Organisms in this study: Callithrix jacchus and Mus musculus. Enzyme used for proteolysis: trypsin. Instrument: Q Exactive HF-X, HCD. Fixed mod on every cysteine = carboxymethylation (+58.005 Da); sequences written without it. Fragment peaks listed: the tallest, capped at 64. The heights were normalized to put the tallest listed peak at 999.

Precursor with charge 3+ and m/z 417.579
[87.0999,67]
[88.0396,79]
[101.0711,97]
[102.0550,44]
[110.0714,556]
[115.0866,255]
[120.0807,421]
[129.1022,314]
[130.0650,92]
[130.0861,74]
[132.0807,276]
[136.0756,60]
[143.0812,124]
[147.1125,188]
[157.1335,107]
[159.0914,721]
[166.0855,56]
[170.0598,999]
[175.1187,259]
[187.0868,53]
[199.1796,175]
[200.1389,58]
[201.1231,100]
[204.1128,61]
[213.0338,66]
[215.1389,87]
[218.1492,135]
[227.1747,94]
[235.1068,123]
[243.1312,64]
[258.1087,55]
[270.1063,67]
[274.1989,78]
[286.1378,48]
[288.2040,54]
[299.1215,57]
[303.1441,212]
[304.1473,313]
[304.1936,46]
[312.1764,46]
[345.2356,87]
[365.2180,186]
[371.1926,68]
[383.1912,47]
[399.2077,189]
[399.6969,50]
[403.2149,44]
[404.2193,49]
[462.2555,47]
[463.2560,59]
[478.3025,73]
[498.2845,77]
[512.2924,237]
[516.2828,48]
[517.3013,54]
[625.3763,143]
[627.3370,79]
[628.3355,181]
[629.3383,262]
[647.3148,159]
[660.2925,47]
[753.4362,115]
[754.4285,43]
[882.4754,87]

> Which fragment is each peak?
{"175.12": "y1", "312.18": "y2", "399.21": "y3", "512.29": "y4", "625.38": "y5", "753.44": "y6", "882.48": "y7", "143.08": "b2", "115.09": "a2", "371.19": "LEQ internal", "101.07": "immonium Q", "102.06": "immonium E", "110.07": "immonium H"}

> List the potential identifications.
AAILEQILSHR, probability 99%

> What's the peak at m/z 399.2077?
m/z 399.2077: y3, the last 3 residues (SHR), charge 1+.

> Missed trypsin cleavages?
No site was missed.

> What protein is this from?
RUN domain-containing protein 3A (Rundc3a, O08576, Mus musculus), residues 62 to 72; it is shared, with other genes numbering 2.

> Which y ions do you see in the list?
y1, y2, y3, y4, y5, y6 and y7.